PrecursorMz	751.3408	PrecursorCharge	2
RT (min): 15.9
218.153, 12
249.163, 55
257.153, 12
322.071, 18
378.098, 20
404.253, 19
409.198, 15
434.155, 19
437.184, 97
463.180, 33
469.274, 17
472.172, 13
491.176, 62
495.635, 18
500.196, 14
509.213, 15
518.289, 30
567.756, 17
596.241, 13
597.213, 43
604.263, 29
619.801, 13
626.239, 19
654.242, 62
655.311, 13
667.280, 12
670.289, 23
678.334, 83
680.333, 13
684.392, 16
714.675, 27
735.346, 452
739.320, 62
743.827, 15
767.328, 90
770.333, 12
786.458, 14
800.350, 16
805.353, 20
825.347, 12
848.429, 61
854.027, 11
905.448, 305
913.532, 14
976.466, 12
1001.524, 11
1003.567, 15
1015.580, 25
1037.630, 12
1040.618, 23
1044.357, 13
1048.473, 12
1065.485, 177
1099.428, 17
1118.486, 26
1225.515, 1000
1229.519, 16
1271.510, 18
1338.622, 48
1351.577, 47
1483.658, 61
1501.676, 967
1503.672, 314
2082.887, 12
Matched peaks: 218.153 -> y2; 404.253 -> y4; 518.289 -> y5; 678.334 -> y6; 735.346 -> y7; 848.429 -> y8; 905.448 -> y9; 1065.485 -> y10; 1225.515 -> y11; 1338.622 -> y12; 437.184 -> b3; 597.213 -> b4; 654.242 -> b5; 767.328 -> b6; 1048.473 -> y10-NH3; 604.263 -> y11-H2O++; 249.163 -> a2; 409.198 -> a3; 434.155 -> IC[+57.0215]C[+57.0215] internal; 491.176 -> IC[+57.0215]C[+57.0215]G internal
Proposed peptide: YIC[+57.0215]C[+57.0215]GIGC[+57.0215]NSVAK (almost certain, 99%)
Calculated monoisotopic mass: 1500.6523 Da; Mass error: +9.8 ppm; Explained intensity: 56%; Bond coverage: 10 of 12; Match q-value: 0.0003; Neutral mass: 1500.667 Da; Residues whose order the peaks leave open: S10-V11, A12-K13

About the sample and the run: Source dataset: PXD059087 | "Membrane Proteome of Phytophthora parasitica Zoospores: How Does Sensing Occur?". The biological source of the sample is Phytophthora nicotianae. The sample: material: zoospore cell body membrane fraction; time: zoospore stage; medium: V8 liquid medium, then 2% water agar for 7 days, zoospores released in water; extract: membrane-enriched (Mem-PER), SDS-PAGE gel band in-gel tryptic digest. Digestion of the proteins employed trypsin. Run on timsTOF Pro.